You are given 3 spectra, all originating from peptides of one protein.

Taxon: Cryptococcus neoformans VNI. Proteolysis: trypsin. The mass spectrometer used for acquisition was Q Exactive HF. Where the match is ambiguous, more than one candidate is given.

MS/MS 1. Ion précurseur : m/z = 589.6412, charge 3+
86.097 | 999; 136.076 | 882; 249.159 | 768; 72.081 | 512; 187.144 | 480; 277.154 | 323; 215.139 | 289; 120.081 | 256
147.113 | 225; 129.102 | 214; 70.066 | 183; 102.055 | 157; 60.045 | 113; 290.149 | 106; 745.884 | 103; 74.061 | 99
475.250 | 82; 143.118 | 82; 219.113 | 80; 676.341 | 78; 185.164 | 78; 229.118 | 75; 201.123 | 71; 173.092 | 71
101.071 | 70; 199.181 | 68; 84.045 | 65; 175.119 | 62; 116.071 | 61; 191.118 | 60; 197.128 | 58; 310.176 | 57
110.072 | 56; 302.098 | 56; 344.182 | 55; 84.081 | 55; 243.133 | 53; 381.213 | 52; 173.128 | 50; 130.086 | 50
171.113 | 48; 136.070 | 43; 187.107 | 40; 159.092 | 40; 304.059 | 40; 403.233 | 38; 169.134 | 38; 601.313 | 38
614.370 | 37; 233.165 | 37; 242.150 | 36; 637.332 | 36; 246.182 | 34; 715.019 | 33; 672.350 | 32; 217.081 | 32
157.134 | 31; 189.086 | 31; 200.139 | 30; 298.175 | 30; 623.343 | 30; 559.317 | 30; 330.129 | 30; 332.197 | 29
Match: YLFAALQAHELEAYK
Estimated confidence: 99%
Lower-ranked matches: none
Fragment ions:
- y1^2, 74.061
- immonium E-H2O, 84.045
- immonium K-NH3, 84.081
- immonium L/I, 86.097
- immonium Q, 101.071
- immonium E, 102.055
- immonium H, 110.072
- immonium F, 120.081
- y1-H2O, 129.102
- y1-NH3, 130.086
- immonium Y, 136.076
- y1, 147.113
- internal FA-CO, 191.118
- internal EL-CO, 215.139
- internal FA, 219.113
- internal LQ, 242.150
- internal EL, 243.133
- a2, 249.159
- b2, 277.154
- internal FAA, 290.149
- y2, 310.176
- internal LFA, 332.197
- y3, 381.213
- internal LFAA, 403.233
- y10^2, 601.313
- y5, 623.343
- y12^2, 672.350
- y13^2, 745.884

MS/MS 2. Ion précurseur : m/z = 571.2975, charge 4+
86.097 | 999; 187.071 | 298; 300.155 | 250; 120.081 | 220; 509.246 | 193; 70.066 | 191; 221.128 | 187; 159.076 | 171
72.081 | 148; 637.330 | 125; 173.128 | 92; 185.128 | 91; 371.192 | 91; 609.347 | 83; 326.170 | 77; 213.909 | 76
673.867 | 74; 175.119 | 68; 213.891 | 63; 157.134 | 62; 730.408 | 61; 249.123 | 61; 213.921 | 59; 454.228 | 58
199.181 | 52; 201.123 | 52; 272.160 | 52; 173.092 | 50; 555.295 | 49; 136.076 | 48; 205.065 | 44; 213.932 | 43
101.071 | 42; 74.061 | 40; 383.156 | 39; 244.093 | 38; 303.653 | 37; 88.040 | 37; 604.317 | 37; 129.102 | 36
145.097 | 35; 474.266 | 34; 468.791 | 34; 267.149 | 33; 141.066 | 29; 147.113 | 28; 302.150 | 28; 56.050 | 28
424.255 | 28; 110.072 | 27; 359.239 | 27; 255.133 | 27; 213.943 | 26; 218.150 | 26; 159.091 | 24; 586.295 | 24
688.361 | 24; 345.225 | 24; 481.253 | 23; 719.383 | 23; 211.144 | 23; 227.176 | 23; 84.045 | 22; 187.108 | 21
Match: DALATFGM[+15.9949]LEGSHPNIAPLRR
Estimated confidence: 99%
Lower-ranked matches: none
Fragment ions:
- immonium P, 70.066
- immonium T, 74.061
- immonium E-H2O, 84.045
- immonium L/I, 86.097
- a1, 88.040
- immonium H, 110.072
- immonium F, 120.081
- internal AT-CO, 145.097
- internal AL-CO, 157.134
- a2, 159.076
- internal AT, 173.092
- y1, 175.119
- internal AL, 185.128
- b2, 187.071
- internal GM[+15.9949], 205.065
- internal PL, 211.144
- internal TF-CO, 221.128
- internal TF, 249.123
- a3, 272.160
- b3, 300.155
- b4, 371.192
- b5-H2O, 454.228
- y8^2, 468.791
- y15^3, 555.295
- y16^3, 604.317
- y11^2, 609.347
- y12^2, 673.867
- y13^2, 730.408
Likely also present: HSGNIPLDQIYDIAR/3 at m/z 571.30, with y3 359.239, y4 474.266, b5 509.246, y5 637.330, b7 719.383

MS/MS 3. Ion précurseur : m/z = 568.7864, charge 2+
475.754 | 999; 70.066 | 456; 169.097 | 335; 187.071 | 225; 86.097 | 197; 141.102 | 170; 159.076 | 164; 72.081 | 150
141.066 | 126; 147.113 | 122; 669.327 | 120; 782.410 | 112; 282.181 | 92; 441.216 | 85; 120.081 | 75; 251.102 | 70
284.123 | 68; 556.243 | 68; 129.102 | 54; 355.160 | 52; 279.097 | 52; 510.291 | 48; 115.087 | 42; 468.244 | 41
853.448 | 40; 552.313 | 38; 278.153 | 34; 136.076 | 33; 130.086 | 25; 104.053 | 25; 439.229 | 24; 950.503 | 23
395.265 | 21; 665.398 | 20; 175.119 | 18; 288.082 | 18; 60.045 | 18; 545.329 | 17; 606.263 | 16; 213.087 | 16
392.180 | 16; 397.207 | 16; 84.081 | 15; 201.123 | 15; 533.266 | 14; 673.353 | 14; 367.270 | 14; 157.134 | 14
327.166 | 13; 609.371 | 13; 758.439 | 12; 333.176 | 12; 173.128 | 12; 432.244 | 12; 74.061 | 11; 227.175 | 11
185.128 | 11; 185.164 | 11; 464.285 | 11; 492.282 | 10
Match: ADPALLDYMK
Estimated confidence: 99%
Lower-ranked matches: none
Fragment ions:
- immonium P, 70.066
- immonium K-NH3, 84.081
- immonium L/I, 86.097
- immonium M, 104.053
- y1-H2O, 129.102
- y1-NH3, 130.086
- immonium Y, 136.076
- internal PA-CO, 141.102
- y1, 147.113
- internal AL-CO, 157.134
- a2, 159.076
- internal PA, 169.097
- internal AL, 185.128
- b2, 187.071
- internal DP, 213.087
- internal LL, 227.175
- internal DY-CO, 251.102
- y2, 278.153
- internal DY, 279.097
- internal PAL, 282.181
- b3, 284.123
- a4, 327.166
- b4, 355.160
- internal LDY, 392.180
- internal PALL, 395.265
- internal DPAL, 397.207
- y3, 441.216
- b5, 468.244
- y8^2, 475.754
- internal PALLD, 510.291
- y9^2, 533.266
- y4, 556.243
- y5, 669.327
- internal PALLDY, 673.353
- y6, 782.410
- y7, 853.448
- y8, 950.503
Likely also present: EHGAPNVSTFLITYR/3 at m/z 568.96, with y1 175.119, y3 439.229, y4 552.313, b6 606.263, y5 665.398

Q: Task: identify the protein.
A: Fatty acid synthase subunit alpha, fungi type (CNAG_02100, J9VSX5).

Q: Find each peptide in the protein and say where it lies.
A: ADPALLDYMK (27-36), DALATFGMLEGSHPNIAPLRR (1069-1089), YLFAALQAHELEAYK (1225-1239).

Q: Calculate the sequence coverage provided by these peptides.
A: In residues: 46 of 1438, or 3%.